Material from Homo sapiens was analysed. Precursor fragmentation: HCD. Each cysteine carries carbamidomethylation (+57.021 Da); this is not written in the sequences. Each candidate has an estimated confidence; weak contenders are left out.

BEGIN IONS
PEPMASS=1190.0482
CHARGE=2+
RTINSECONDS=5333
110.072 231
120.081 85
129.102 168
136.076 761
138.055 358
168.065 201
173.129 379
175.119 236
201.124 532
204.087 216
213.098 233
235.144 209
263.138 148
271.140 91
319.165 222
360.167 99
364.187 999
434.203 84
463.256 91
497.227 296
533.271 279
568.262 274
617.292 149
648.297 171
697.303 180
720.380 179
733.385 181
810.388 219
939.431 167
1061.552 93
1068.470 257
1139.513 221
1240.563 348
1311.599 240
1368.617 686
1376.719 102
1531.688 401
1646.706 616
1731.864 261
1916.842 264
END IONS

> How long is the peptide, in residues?
Its length is 22 residues.

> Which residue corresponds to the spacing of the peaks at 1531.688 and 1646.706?
A gap of 115.018 fits aspartate (D), residue mass 115.027.

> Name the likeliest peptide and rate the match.
SIYVGNVDYGATAEELEAHFHG
Conf.: 0.99

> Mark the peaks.
b3 = 364.187, immonium Y = 136.076, y13 = 1368.617, y15 = 1646.706, b2 = 201.124, y14 = 1531.688, a2 = 173.129, y4 = 497.227, y5 = 568.262, y18 = 1916.842, y9 = 1068.470, y2 = 213.098, immonium H = 110.072, y10 = 1139.513, y7 = 810.388, int. YV-CO = 235.144, b7 = 733.385, y6 = 697.303, y8 = 939.431, b6-NH3 = 617.292, int. YV = 263.138, y3 = 360.167, b4 = 463.256, int. VGN = 271.140, immonium F = 120.081, int. YVGN = 434.203